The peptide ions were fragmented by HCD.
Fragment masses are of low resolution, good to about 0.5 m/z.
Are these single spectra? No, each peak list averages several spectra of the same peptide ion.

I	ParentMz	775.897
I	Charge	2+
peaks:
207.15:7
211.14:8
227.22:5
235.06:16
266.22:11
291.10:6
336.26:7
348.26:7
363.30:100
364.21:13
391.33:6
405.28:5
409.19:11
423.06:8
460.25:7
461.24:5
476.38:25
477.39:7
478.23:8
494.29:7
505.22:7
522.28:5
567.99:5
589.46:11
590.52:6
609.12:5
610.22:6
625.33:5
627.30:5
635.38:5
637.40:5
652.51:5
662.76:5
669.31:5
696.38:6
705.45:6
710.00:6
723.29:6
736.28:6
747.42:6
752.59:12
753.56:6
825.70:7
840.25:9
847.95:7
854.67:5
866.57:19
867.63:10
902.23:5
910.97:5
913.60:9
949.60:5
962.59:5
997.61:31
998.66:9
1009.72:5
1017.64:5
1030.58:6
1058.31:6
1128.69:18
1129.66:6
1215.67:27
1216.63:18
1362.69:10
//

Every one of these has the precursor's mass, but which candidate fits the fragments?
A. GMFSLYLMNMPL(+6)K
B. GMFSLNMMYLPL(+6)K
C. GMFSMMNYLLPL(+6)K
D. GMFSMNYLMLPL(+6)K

Selected: C, GMFSMMNYLLPL(+6)K.

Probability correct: 99%
Marked peaks:
363.30	y3
997.61	y8
1215.67	y10
476.38	y4
866.57	y7
1128.69	y9
1216.63	y10 iso1
364.21	y3 iso1
752.59	y6
266.22	y2
589.46	y5
1362.69	y11
867.63	y7 iso1
998.66	y8 iso1
423.06	b4
477.39	y4 iso1
336.26	b3
753.56	y6 iso1
1129.66	y9 iso1
747.42	y12++
405.28	b4-H2O